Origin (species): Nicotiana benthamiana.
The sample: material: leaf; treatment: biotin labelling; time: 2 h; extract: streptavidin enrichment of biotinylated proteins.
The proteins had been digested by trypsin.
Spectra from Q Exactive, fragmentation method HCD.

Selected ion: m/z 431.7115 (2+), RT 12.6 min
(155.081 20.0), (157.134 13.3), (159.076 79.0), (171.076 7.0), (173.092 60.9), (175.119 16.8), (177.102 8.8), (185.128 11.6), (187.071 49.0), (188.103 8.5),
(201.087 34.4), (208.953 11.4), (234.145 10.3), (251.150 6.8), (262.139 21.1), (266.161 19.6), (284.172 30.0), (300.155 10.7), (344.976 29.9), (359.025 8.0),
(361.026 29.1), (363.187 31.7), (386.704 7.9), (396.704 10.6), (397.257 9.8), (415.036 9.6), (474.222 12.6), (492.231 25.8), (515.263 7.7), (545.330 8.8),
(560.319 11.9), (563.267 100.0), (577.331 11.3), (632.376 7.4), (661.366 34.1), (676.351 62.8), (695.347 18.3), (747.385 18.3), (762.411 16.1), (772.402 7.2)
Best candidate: DALAETDK - very high
Molecular formula: C35H59N9O16; Theoretical neutral mass: 861.4080 Da; Bond coverage: 6 of 7; Precursor neutral mass: 861.408 Da
Peaks accounted for:
157.134,int(AL-CO)
159.076,a2
173.092,int(AE-CO)
185.128,int(AL)
187.071,b2
201.087,int(AE)
262.139,y2
300.155,b3
363.187,y3
474.222,y4-H2O
492.231,y4
563.267,y5
676.351,y6
747.385,y7